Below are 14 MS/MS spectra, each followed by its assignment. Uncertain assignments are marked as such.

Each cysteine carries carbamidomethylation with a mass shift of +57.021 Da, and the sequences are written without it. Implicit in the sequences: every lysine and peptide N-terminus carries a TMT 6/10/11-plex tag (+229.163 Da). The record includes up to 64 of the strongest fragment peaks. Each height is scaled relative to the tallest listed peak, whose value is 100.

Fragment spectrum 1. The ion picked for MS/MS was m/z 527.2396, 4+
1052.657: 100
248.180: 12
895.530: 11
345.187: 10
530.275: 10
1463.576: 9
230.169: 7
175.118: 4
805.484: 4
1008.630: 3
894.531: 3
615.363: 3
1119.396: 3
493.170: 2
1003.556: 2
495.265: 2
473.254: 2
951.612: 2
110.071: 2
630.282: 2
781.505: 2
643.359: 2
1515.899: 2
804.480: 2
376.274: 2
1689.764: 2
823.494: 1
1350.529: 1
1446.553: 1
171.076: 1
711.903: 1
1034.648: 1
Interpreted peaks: no assignments
Peptide: unidentified

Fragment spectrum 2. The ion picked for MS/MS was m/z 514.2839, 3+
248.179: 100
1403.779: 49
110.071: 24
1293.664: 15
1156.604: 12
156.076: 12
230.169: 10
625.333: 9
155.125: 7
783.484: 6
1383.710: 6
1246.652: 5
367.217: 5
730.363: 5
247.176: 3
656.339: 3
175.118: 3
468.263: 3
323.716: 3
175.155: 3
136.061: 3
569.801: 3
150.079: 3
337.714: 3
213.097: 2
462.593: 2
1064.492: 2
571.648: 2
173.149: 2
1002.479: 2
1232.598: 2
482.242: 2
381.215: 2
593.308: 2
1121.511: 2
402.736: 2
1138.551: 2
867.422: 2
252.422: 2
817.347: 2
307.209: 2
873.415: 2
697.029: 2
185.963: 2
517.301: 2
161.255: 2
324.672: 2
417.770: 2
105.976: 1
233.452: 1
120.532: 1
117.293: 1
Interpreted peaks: no assignments
Peptide: no peptide assigned

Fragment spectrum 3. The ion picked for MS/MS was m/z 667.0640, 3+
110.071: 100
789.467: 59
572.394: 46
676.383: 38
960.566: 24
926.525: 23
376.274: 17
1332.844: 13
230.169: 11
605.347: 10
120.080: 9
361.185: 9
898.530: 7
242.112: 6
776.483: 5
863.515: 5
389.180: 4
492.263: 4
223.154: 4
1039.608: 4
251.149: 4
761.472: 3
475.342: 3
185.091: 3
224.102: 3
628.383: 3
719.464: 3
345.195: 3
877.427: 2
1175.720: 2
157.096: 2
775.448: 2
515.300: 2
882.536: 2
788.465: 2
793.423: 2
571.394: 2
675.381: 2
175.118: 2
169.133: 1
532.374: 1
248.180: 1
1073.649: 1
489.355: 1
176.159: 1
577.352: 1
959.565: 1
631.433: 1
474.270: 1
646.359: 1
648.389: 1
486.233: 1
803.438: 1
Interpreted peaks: y1 at 376.274, y2 at 475.342, y3 at 572.394, y4 at 719.464, y5 at 776.483, y6 at 863.515, y7 at 960.566, y8 at 1073.649, b1 at 345.195, b2 at 492.263, b3 at 605.347, b4 at 676.383, b5 at 789.467, b6 at 926.525, b7 at 1039.608, a3 at 577.352, a4 at 648.389, a5 at 761.472, a6 at 898.530, int. PS-CO at 157.096, int. PS at 185.091, int. LH-CO at 223.154, int. PSG-H2O at 224.102, int. PSG at 242.112, int. LH at 251.149, int. PSGF at 389.180, int. PSGFP at 486.233, H immonium at 110.071, F immonium at 120.080, cleaved tag at 230.169
Peptide: DFIALHLPSGFPVK - 99%
Bonds covered: 13 of 13; Residues whose order the peaks leave open: none

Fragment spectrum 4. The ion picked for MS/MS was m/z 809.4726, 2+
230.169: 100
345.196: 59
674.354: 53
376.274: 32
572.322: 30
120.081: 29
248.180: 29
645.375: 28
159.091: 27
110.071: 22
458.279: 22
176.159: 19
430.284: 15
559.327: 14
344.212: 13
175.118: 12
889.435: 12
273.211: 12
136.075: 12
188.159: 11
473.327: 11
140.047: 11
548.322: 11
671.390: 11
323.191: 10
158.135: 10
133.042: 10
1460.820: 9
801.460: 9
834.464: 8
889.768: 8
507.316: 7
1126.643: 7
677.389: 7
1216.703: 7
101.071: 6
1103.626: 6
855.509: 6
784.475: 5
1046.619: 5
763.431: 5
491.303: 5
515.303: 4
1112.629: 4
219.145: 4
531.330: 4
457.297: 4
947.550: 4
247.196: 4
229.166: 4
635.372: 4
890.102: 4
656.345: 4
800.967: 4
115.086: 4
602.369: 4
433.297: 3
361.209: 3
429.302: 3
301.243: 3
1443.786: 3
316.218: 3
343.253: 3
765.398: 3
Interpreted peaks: y1 at 376.274, y2 at 507.316, y3 at 635.372, y4 at 763.431, y5 at 834.464, y6 at 947.550, y7 at 1046.619, b1 at 344.212, b2 at 457.297, b3 at 572.322, b4 at 671.390, b5 at 784.475, b6 at 855.509, y7-NH3++ at 515.303, a1 at 316.218, a2 at 429.302, Q immonium at 101.071, cleaved tag at 230.169
Peptide: NLDVIAQQMK - 99%
Bonds covered: 9 of 9; Source protein: RAVE complex protein Rav1 C-terminal domain-containing protein (NEMVEDRAFT_v1g205527, A7S1Y0); Organism: Nematostella vectensis; Residues whose order the peaks leave open: none

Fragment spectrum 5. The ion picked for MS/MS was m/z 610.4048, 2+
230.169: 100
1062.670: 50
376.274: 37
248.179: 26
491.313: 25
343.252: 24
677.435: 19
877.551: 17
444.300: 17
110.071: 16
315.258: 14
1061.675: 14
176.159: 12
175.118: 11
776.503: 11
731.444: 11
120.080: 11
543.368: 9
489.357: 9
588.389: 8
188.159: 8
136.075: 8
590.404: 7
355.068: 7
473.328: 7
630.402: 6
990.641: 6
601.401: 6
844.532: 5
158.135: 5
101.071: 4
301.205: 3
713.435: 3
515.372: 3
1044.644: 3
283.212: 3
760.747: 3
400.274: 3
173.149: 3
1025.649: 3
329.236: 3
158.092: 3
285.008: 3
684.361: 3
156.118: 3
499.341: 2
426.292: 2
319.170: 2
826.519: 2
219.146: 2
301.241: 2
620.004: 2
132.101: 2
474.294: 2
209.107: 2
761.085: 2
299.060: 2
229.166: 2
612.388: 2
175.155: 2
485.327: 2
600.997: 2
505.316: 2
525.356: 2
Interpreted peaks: y1 at 376.274, y2 at 489.357, y3 at 590.404, y4 at 677.435, y5 at 776.503, y6 at 877.551, b1 at 343.252, b2 at 444.300, b3 at 543.368, b4 at 630.402, b5 at 731.444, b6 at 844.532, b2-H2O at 426.292, b3-H2O at 525.356, b4-H2O at 612.388, b5-H2O at 713.435, b6-H2O at 826.519, a1 at 315.258, a3 at 515.372, precursor-H2O++ at 601.401, cleaved tag at 230.169
Peptide: LTVSTIK - 95%
Bonds covered: 6 of 6; Source protein: Inositol-1-monophosphatase (NEMVEDRAFT_v1g166138, A7S400); Organism: Nematostella vectensis; Residues whose order the peaks leave open: none

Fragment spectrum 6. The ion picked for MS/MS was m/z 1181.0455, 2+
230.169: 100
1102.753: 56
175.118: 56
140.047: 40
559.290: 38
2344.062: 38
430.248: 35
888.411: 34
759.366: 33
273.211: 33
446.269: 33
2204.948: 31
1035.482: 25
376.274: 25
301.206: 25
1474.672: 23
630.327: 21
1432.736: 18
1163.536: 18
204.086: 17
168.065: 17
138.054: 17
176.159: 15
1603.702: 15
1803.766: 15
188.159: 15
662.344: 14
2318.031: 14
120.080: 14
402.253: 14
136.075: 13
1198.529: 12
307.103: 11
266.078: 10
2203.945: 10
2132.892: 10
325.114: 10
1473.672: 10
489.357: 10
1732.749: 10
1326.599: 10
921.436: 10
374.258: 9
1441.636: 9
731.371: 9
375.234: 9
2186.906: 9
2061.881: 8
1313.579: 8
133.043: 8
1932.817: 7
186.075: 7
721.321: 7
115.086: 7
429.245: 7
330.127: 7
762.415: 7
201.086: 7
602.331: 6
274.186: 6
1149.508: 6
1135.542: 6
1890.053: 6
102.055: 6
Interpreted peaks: y1 at 175.118, y2 at 274.186, y3 at 375.234, y4 at 446.269, y6 at 662.344, y8 at 921.436, y10 at 1163.536, y11 at 1326.599, y12 at 1473.672, b1 at 301.206, b2 at 430.248, b3 at 559.290, b4 at 630.327, b5 at 759.366, b6 at 888.411, b7 at 1035.482, y4-NH3 at 429.245, a1 at 273.211, a2 at 402.253, a4 at 602.331, a5 at 731.371, int. EA at 201.086, int. EEA at 330.127, E immonium at 102.055, F immonium at 120.080, C(cam) immonium at 133.043, Y immonium at 136.075, cleaved tag at 230.169
Peptide: AEEAEEFYNQCVSEATVR - 99%
Bonds covered: 14 of 17; Source protein: Uncharacterized protein (NEMVEDRAFT_v1g84158, A7RKA6); Organism: Nematostella vectensis; Residues whose order the peaks leave open: N9-Q10, C11-V12, S13-E14

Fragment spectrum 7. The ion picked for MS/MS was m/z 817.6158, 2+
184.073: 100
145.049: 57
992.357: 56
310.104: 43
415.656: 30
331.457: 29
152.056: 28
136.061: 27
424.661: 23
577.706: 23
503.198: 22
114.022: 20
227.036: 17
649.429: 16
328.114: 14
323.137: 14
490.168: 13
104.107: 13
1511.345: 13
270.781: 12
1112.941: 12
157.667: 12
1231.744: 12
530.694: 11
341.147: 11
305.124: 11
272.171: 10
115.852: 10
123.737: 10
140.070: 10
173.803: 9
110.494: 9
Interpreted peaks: no assignments
Peptide: no peptide assigned

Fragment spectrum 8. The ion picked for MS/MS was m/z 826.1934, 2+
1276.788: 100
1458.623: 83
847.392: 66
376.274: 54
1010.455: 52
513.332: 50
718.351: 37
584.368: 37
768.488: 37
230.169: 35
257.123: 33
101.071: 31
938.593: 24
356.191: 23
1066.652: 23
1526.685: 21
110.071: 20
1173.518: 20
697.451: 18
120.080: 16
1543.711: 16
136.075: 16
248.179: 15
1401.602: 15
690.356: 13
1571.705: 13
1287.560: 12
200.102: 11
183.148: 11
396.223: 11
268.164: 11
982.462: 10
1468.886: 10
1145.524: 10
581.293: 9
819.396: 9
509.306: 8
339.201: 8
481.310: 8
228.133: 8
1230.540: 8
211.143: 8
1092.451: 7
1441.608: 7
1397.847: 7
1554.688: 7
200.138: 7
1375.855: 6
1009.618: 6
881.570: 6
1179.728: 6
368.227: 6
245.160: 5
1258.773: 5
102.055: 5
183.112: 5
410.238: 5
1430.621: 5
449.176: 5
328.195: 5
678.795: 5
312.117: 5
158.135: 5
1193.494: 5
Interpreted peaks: no assignments
Peptide: not identified

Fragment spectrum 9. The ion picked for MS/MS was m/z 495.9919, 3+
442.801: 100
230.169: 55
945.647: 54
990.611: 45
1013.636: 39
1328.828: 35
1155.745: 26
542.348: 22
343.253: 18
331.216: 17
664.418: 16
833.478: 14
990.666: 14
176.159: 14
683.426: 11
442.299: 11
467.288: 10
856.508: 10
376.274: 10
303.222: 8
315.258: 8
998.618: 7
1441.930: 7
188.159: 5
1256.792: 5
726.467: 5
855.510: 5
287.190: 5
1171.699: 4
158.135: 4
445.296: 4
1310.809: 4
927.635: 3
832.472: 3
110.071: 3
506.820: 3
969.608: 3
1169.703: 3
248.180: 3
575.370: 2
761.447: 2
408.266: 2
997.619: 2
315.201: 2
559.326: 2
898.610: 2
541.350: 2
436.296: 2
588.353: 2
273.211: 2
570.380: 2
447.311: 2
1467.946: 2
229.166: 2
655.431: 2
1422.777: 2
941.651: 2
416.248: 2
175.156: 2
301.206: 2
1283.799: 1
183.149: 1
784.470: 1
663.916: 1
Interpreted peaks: y1 at 376.274, y3 at 588.353, y6 at 1155.745, b1 at 331.216, b3 at 541.350, b4 at 898.610, b5 at 1013.636, a1 at 303.222, cleaved tag at 230.169
Peptide: TPIKDPK - 50%

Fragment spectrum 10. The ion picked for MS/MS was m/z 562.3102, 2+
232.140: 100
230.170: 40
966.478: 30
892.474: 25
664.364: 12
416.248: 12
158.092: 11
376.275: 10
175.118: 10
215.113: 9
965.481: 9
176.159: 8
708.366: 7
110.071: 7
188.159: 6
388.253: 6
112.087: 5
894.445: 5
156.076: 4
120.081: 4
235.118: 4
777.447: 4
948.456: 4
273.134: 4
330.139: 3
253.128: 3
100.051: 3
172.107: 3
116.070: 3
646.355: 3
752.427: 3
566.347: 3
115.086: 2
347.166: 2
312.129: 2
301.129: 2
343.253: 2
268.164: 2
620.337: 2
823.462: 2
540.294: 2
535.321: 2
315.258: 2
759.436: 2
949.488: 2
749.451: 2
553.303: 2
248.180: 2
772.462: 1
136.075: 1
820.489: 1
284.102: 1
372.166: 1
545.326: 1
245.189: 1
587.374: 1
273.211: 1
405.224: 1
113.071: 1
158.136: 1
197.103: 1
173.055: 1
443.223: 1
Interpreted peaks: y1 at 175.118, y2 at 232.140, y3 at 347.166, y6 at 708.366, b1 at 416.248, b3 at 664.364, b4 at 777.447, b5 at 892.474, b6 at 949.488, y1-NH3 at 158.092, y2-NH3 at 215.113, y3-NH3 at 330.139, y4-NH3 at 443.223, b3-H2O at 646.355, b4-H2O at 759.436, a1 at 388.253, a2 at 535.321, a4 at 749.451, precursor-H2O++ at 553.303, int. DG at 173.055, R-NH3 immonium at 112.087, F immonium at 120.081, cleaved tag at 230.170
Peptide: WFTLDGR - 70%

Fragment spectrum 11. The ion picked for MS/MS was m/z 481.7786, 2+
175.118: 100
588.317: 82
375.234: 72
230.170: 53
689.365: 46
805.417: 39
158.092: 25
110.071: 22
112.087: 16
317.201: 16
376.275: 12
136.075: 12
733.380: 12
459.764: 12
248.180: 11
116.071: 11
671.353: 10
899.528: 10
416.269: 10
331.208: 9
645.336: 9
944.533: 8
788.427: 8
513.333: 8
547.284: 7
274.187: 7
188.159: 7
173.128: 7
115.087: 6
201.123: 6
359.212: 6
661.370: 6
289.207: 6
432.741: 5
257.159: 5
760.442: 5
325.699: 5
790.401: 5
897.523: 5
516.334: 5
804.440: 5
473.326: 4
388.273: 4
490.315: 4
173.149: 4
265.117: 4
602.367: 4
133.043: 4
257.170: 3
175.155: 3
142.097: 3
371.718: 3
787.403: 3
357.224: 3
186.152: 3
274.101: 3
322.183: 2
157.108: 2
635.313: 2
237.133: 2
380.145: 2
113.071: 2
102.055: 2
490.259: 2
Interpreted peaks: y1 at 175.118, y2 at 274.187, y3 at 375.234, y4 at 490.259, y5 at 547.284, b1 at 317.201, b2 at 416.269, b4 at 588.317, b5 at 689.365, b6 at 788.427, y1-H2O at 157.108, y1-NH3 at 158.092, y2-NH3 at 257.159, y3-H2O at 357.224, b5-H2O at 671.353, a1 at 289.207, a2 at 388.273, a5 at 661.370, a6 at 760.442, int. TV-CO at 173.128, int. TV at 201.123, int. GDT at 274.101, R-NH3 immonium at 112.087, cleaved tag at 230.170
Peptide: SVGDTVR - 90%
Bonds covered: 6 of 6; Residues whose order the peaks leave open: none

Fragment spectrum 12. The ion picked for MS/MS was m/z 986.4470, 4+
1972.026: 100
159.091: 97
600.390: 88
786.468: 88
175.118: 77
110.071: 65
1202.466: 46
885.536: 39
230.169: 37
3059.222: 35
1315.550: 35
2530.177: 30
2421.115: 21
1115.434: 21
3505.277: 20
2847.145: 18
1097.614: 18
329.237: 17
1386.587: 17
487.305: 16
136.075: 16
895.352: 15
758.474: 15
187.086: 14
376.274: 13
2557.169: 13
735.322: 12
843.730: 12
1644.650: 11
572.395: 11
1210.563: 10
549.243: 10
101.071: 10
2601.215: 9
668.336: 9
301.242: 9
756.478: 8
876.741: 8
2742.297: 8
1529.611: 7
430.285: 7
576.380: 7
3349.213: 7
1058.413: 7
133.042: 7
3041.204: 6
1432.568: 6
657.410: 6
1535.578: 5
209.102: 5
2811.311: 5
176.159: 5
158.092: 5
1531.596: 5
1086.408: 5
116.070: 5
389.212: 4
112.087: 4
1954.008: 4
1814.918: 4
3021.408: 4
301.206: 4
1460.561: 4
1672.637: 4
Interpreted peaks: no assignments
Peptide: none found

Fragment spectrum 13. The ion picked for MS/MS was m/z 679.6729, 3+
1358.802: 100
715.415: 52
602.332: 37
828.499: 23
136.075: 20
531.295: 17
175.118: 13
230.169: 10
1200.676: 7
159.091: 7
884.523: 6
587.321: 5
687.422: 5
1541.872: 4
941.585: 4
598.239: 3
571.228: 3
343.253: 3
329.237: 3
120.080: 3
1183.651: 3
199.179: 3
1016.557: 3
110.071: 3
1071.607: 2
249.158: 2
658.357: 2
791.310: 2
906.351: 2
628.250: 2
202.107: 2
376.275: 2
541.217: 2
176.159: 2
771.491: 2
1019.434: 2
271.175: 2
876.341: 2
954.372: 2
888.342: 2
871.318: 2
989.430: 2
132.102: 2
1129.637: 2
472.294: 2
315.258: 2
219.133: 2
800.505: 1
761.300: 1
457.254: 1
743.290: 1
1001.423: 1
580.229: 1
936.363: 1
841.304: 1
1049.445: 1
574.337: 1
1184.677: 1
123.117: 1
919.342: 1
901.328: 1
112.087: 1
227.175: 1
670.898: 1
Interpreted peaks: no assignments
Peptide: no confident match

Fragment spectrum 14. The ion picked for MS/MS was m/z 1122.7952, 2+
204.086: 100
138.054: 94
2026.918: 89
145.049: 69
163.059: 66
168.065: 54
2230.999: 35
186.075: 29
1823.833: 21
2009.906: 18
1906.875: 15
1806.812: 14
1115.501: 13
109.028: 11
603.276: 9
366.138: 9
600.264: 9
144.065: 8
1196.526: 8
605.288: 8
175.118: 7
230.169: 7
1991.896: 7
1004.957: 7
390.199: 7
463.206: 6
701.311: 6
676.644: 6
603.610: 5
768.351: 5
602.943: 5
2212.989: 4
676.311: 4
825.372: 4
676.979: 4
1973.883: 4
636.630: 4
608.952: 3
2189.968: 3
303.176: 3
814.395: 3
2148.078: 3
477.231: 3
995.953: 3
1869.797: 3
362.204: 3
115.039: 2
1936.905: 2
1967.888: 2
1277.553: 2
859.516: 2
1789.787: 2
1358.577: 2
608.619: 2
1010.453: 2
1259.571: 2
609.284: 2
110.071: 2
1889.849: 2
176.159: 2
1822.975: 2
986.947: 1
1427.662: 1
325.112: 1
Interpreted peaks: no assignments
Peptide: no peptide assigned

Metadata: The sample analysed here came from Nematostella vectensis. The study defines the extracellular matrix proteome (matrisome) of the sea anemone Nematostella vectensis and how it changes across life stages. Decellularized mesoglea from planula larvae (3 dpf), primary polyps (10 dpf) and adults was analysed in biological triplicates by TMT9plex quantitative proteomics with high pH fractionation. Enzyme: trypsin. Instrument: Q Exactive.